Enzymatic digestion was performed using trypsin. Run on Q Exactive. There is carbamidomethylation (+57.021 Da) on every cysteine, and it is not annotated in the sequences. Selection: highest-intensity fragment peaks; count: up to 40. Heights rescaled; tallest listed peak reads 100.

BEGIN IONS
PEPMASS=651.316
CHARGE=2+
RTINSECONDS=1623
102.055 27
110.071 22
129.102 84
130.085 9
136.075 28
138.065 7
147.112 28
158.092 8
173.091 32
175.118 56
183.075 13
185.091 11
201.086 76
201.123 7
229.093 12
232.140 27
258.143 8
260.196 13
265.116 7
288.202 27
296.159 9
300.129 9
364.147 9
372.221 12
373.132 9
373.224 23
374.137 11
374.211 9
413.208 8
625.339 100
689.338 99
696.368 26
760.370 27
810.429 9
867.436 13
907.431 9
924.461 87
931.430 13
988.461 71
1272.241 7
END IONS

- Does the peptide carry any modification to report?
  Yes. Modification(s): oxidation on M10.

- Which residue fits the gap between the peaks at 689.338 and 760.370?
  That is a gap of 71.032, so it matches alanine (A) (residue mass 71.037).

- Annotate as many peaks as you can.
  - a1, 102.06
- y1-NH3, 158.09
- a2, 173.09
- y1, 175.12
- b2-H2O, 183.08
- b2, 201.09
- internal GGN, 229.09
- b3-H2O, 296.16
- internal GGNA, 300.13
- y3, 374.21
- y6-CH4SO, 625.34
- y6, 689.34
- y7, 760.37
- y9-CH4SO, 867.44
- y10-CH4SO, 924.46
- y9, 931.43
- y10, 988.46

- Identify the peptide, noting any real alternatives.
  1) EAIGGNAPAM[Oxidation]AQR	very high, 99%

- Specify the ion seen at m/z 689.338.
  At m/z 689.338 the ion is y6, which denotes the last 6 residues (PAMAQR), charge 1+.